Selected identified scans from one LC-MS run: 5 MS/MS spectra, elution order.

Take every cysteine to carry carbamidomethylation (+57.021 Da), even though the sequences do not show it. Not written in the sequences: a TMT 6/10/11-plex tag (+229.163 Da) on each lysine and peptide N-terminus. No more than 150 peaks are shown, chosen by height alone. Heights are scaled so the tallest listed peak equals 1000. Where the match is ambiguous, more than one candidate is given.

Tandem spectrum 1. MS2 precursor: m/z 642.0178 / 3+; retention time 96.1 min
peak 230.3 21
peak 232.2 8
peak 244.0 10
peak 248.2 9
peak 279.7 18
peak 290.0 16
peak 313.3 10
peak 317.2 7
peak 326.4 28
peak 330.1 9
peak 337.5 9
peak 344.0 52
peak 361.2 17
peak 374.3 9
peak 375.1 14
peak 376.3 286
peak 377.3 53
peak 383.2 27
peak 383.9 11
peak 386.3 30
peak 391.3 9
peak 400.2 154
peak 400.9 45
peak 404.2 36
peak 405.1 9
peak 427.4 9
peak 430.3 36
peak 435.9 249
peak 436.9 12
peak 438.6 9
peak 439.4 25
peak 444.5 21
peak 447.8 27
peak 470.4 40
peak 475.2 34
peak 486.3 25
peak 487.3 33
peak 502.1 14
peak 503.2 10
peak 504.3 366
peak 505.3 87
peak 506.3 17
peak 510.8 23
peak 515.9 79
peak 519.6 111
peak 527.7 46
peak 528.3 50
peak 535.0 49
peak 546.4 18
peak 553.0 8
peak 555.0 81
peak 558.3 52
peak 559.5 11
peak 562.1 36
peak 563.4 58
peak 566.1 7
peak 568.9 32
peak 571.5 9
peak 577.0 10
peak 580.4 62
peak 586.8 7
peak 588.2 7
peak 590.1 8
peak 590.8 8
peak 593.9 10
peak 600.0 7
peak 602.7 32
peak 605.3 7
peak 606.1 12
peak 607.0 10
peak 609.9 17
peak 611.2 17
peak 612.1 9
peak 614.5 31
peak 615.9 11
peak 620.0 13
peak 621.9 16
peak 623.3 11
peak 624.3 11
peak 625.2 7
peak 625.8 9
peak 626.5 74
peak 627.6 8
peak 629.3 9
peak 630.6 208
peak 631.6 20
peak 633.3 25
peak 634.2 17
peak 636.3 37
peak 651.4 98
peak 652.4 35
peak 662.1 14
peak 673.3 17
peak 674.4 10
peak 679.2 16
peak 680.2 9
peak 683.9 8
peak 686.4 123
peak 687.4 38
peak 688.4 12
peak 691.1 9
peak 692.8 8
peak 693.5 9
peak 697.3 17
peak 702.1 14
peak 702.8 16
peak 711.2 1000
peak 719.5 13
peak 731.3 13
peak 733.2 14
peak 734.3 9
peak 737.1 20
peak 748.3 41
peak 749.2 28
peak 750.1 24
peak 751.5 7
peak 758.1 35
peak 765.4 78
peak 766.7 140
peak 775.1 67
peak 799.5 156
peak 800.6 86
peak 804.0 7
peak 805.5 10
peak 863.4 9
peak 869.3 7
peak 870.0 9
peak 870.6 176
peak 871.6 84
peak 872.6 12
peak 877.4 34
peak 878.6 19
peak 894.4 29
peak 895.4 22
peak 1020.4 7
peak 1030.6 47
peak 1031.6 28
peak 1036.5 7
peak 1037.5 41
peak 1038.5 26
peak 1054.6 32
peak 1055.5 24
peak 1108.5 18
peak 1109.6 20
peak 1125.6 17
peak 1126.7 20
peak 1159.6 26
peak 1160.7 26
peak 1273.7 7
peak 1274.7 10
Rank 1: SIQQIACENFQK
Conf.: almost certain
Formula: C78[13C]8H140N20[15N]2O25S; Monoisotopic mass: 1923.0290 Da; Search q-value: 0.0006; Protein: dihydropyrimidine dehydrogenase (NADP(+)) (PAPYR_7651, A0ABQ8UI72); Taxon: Paratrimastix pyriformis
Assignments: 711.2 b10++, 504.3 y2, 376.3 y1, 435.9 b6++, 870.6 b6, 799.5 b5, 400.2 b5++, 686.4 b4, 651.4 y3, 505.3 y2 M+1, 800.6 b5 M+1, 871.6 b6 M+1, 555.0 y7-NH3++, 515.9 b7++, 765.4 y4, 580.4 b8++, 563.4 y7++, 377.3 y1 M+1, 558.3 b3, 1030.6 b7, 527.7 y6++, 1037.5 y6-NH3, 687.4 b4 M+1, 430.3 b2, 652.4 y3 M+1, 877.4 y5-NH3, 487.3 y2-NH3, 1054.6 y6, 1031.6 b7 M+1, 383.2 y4++, 1159.6 b8, 1038.5 y6-NH3 M+1, 486.3 y2-H2O, 633.3 y3-H2O, 1055.5 y6 M+1, 878.6 y5-NH3 M+1, 559.5 b3 M+1

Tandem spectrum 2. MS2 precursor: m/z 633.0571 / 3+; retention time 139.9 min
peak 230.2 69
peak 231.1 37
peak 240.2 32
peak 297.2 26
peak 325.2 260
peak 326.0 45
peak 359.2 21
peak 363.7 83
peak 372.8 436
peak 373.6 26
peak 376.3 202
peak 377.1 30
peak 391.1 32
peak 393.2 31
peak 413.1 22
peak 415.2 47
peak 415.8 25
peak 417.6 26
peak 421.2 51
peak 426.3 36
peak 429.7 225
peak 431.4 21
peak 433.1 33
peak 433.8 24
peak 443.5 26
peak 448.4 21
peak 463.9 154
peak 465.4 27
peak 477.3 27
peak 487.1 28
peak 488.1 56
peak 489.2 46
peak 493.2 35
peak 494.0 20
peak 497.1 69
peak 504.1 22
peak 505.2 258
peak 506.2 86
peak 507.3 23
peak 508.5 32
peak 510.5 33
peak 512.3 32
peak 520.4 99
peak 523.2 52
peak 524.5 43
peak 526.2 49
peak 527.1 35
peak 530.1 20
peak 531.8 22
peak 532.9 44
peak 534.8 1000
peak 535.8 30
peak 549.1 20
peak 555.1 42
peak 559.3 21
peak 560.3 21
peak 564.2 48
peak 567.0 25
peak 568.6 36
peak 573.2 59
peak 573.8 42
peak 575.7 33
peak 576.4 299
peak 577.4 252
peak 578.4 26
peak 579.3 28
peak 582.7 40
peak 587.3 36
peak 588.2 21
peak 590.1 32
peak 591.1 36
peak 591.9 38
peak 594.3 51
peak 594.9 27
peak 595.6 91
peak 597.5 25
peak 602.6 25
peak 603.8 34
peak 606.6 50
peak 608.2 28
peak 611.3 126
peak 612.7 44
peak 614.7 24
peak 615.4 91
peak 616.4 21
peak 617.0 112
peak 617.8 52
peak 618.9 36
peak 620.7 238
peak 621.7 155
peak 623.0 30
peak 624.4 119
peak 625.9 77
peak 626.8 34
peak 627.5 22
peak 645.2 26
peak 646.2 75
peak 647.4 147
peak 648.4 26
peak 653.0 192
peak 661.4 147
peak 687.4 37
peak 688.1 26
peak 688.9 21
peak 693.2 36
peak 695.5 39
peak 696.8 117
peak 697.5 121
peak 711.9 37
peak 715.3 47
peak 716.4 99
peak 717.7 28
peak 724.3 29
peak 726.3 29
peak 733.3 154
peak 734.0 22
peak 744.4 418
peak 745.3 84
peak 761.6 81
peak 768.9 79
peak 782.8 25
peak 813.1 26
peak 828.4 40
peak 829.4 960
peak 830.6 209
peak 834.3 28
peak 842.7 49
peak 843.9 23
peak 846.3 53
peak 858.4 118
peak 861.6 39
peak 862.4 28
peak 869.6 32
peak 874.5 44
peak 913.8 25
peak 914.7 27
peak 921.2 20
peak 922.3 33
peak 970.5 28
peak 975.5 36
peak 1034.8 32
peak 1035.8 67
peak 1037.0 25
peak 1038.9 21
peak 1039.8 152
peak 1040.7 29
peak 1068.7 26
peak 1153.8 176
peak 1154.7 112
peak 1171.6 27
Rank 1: YLPLLPINPAAEK
Conf.: almost certain
Formula: C85[13C]8H151N17[15N]2O22; Monoisotopic mass: 1896.1490 Da; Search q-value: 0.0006; Protein: Threonine synthase (PAPYR_2661, A0ABQ8UNS8); Taxon: Paratrimastix pyriformis
Assignments: 534.8 y8++, 829.4 b5, 372.8 y5++, 744.4 y5, 576.4 y3, 505.2 y2, 429.7 y6++, 830.6 b5 M+1, 376.3 y1, 1153.8 b8, 463.9 b6++, 1039.8 b7, 647.4 y4, 661.4 b10++, 858.4 y6, 696.8 y11++ or b11++, 1154.7 b8 M+1, 617.0 b9-H2O++, 520.4 b7++, 716.4 b4, 745.3 y5 M+1, 761.6 b12++, 393.2 b1, 1040.7 b7 M+1, 648.4 y4 M+1

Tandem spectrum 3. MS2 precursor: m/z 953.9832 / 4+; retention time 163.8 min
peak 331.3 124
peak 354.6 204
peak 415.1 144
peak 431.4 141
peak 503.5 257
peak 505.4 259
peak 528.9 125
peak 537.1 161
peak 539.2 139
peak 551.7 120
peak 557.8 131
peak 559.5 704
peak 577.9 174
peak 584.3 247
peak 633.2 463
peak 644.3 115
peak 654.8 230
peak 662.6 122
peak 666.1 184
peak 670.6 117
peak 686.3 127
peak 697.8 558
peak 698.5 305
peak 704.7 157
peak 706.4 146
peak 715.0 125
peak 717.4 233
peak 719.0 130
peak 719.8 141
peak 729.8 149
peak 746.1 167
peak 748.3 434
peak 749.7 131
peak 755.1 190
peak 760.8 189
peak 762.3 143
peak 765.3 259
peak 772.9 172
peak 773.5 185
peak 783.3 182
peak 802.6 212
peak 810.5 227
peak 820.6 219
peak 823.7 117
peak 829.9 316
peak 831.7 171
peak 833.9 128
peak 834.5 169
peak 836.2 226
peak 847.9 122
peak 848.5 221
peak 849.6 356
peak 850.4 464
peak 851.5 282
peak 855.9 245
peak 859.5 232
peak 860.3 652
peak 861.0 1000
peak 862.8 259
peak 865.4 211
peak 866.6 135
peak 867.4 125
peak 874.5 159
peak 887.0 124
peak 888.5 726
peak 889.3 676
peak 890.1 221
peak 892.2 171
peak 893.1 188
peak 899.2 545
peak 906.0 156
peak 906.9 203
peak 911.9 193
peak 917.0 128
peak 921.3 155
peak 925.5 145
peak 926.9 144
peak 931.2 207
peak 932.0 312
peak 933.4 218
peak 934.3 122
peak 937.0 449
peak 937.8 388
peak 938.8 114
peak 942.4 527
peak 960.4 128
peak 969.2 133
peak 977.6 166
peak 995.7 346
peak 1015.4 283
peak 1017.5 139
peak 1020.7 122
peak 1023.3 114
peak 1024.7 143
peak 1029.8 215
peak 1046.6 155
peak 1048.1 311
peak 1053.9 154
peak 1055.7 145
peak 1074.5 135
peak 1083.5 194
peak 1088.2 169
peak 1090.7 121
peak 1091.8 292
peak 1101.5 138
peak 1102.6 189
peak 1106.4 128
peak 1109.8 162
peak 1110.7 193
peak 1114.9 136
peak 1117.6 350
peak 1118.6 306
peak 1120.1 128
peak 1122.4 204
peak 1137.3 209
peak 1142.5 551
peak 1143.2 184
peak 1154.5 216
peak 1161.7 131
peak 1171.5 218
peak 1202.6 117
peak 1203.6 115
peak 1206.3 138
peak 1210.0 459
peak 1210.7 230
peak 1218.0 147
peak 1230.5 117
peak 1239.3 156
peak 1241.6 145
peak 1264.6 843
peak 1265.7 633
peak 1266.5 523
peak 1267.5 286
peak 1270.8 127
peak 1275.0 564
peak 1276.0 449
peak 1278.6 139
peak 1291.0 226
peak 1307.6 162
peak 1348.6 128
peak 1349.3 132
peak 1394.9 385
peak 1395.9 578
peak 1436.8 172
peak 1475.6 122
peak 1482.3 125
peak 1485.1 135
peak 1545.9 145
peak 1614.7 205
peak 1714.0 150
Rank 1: GPAEDAEFAFPCDEAAEGPQVPPSVALITLTVQR at M+1
Conf.: highly likely
Formula: C166[13C]4H264N41[15N]O55S; Monoisotopic mass: 3810.8977 Da; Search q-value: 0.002; Protein: GPI anchored protein (PAPYR_1979, A0ABQ8UQH4); Taxon: Paratrimastix pyriformis
Assignments: 1264.6 b10, 888.5 y17++, 860.3 y16++, 1265.7 b10 M+1, 1275.0 y24++, 899.2 b7, 1210.0 b21++, 1394.9 y13, 1117.6 b9, 1118.6 b9 M+1, 584.3 b4, 717.4 y6, 1614.7 y30++, 1046.6 b8

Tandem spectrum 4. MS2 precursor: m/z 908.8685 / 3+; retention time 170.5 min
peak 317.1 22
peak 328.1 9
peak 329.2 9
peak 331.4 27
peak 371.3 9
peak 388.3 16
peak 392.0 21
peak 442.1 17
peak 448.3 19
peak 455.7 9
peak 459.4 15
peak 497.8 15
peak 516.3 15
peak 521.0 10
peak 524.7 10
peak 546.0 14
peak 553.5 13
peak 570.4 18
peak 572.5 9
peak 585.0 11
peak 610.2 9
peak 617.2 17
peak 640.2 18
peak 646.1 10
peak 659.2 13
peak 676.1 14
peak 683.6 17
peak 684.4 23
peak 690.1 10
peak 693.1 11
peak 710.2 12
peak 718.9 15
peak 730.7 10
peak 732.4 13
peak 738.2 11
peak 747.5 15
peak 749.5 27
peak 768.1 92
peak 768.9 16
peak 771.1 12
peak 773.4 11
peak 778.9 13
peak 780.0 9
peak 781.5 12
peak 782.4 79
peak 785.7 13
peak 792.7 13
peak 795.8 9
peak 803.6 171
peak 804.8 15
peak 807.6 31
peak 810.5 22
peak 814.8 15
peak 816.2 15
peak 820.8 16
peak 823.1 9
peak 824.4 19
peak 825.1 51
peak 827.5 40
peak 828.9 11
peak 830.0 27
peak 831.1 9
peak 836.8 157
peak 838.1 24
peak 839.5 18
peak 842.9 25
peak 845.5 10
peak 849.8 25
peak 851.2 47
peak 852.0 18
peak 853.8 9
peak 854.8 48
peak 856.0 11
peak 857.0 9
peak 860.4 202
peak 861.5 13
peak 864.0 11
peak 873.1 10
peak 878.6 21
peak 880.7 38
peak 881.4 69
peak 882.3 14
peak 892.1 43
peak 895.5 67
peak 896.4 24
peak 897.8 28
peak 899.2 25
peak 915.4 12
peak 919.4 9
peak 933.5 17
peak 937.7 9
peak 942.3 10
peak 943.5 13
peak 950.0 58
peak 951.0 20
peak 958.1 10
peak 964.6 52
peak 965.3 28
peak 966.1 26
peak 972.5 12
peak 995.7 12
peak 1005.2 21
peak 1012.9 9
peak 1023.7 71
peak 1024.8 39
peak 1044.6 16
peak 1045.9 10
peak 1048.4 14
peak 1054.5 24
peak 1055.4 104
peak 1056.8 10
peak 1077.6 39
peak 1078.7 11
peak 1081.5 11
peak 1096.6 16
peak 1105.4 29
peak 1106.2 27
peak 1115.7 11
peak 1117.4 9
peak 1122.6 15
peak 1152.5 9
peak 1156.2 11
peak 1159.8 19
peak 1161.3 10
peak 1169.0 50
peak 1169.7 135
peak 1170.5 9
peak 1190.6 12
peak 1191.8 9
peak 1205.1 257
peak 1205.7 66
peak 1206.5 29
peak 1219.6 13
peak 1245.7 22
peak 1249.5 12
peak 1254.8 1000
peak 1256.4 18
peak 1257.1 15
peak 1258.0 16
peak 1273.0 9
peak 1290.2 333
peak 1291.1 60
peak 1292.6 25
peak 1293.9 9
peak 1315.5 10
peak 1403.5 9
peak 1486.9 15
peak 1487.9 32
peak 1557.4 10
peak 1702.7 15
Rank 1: LVGAIVIQPDDLALIHPLTQAVAQ
Conf.: almost certain
Formula: C122[13C]4H211N30[15N]O35; Monoisotopic mass: 2723.5788 Da; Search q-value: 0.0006; Protein: Flavo-diiron protein FprA1 (PAPYR_9608, A0ABQ8UF57); Taxon: Paratrimastix pyriformis
Assignments: 1290.2 b23++, 1205.1 b21++, 768.1 b13++, 782.4 b6, 1023.7 b8, 895.5 b7, 964.6 y9, 827.5 y8, 1024.8 b8 M+1, 1077.6 y10, 896.4 b7 M+1, 810.5 y8-NH3, 317.1 y3, 1078.7 y10 M+1

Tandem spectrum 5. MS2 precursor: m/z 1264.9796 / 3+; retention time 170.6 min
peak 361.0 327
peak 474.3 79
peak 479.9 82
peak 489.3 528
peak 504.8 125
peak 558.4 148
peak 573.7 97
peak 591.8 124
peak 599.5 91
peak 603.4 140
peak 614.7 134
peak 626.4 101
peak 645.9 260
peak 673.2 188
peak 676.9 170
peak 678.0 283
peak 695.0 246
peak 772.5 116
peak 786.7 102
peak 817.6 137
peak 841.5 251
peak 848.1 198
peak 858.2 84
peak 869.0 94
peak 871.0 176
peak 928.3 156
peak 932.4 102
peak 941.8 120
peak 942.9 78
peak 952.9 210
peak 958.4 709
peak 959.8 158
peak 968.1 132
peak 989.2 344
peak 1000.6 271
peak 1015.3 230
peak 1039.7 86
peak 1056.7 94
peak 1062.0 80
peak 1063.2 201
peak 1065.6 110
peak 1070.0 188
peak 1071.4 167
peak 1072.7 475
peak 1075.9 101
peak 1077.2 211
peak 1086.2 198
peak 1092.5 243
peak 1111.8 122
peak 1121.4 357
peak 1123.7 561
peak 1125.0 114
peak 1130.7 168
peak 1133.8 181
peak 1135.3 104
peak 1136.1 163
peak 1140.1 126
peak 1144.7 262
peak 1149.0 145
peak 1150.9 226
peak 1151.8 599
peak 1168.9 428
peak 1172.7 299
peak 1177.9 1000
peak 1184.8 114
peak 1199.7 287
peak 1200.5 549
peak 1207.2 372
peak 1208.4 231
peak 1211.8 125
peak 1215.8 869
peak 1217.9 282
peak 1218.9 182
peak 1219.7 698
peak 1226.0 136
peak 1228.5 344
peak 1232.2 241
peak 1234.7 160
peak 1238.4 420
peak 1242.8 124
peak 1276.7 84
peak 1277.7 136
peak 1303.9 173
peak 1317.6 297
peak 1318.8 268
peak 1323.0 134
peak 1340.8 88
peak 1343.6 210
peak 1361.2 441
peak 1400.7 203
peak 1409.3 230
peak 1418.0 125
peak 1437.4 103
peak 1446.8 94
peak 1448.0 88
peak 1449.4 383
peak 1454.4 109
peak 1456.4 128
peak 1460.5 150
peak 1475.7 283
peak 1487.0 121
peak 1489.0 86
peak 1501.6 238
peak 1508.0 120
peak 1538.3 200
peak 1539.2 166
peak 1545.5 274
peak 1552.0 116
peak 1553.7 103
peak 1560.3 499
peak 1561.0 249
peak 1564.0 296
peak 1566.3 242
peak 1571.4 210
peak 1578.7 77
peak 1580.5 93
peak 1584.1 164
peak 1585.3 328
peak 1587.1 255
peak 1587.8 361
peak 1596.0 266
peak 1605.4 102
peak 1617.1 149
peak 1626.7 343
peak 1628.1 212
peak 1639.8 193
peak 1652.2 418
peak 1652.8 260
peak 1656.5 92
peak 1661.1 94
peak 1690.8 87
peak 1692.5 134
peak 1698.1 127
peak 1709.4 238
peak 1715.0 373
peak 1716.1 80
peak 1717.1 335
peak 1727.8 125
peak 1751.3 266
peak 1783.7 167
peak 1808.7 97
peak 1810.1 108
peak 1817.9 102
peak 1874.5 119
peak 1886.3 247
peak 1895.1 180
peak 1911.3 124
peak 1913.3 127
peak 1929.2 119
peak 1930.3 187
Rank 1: LTLPDGTALGATDCVTLDGSTGEVFLGEVAIQDAR at M+1
Conf.: highly likely
Formula: C160[13C]4H268N41[15N]O58S; Monoisotopic mass: 3790.9138 Da; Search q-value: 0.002; Protein: pyruvate, phosphate dikinase (PAPYR_9710, A0ABQ8UCJ7); Taxon: Paratrimastix pyriformis
Assignments: 958.4 y9, 489.3 y4, 1560.3 b29++, 1361.2 b25++, 1168.9 b10 or y22++, 1238.4 b23++, 1652.2 b31++, 1715.0 b15, 989.2 y19++, 361.0 y3, 1317.6 y12, 1318.8 y12 M+1, 1596.0 b30++, 673.2 y6, 1071.4 y10, 1418.0 b26++, 1111.8 b9, 1929.2 b17, 772.5 y7, 932.4 y18++, 1446.8 y13, 1340.8 b12, 1039.7 y20++, 1716.1 b15 M+1

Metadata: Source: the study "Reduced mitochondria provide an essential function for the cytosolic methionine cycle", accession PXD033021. Sample organism: Paratrimastix pyriformis. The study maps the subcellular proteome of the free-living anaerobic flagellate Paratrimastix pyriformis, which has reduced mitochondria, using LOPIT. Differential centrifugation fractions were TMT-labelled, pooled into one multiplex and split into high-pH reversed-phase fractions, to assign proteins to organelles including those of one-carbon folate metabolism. Recorded for this sample: material: cells; tmt channels: differential centrifugation subcellular fractions (LOPIT). The protease here was trypsin. Fragment spectra were generated by CID and measured on Orbitrap Fusion. Low-resolution MS/MS; allow 0.5 m/z on fragment masses.